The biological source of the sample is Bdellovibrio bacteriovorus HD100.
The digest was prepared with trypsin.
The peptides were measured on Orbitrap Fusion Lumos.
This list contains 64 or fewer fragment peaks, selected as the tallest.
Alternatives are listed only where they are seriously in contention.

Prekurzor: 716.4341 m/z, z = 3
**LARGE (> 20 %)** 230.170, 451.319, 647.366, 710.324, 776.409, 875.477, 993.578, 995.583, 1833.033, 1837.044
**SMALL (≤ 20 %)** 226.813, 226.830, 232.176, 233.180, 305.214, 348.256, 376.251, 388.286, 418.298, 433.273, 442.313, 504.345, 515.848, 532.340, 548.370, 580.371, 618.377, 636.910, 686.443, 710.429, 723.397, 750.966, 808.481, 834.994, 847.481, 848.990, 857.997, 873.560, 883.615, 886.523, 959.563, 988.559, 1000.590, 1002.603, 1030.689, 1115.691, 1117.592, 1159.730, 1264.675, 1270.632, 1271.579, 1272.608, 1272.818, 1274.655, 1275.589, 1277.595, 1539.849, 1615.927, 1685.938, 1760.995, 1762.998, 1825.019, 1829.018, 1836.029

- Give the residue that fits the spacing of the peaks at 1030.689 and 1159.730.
  Difference 129.041, in line with glutamate (E) (residue mass 129.043).

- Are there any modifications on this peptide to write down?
  Yes. Modification entry: a TMTpro tag on the N-terminus, a TMTpro tag on K10 and a TMTpro tag on K11.

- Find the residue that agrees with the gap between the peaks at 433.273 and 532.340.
  Observed difference: 99.067. Matching residue: valine (V). Residue mass: 99.068.

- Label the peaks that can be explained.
  451.319 -> y1, 883.615 -> y2, 442.313 -> y2(2+), 1030.689 -> y3, 515.848 -> y3(2+), 1159.730 -> y4, 580.371 -> y4(2+), 1272.818 -> y5, 636.910 -> y5(2+), 686.443 -> y6(2+), 750.966 -> y7(2+), 808.481 -> y8(2+), 886.523 -> y10(2+), 376.251 -> b1, 433.273 -> b2, 532.340 -> b3, 647.366 -> b4, 776.409 -> b5, 875.477 -> b6, 988.559 -> b7, 1264.675 -> b9, 848.990 -> b10(2+), 348.256 -> a1, 504.345 -> a3, 847.481 -> a6, 710.429 -> prec-18(3+), 305.214 -> whole tag

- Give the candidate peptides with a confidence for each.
  (+304.21)-AGVDEVIEFK(+304.21)K(+304.21), probability 99%

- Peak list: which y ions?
  y1, y2, y3, y4, y5, y6, y7, y8 and y10.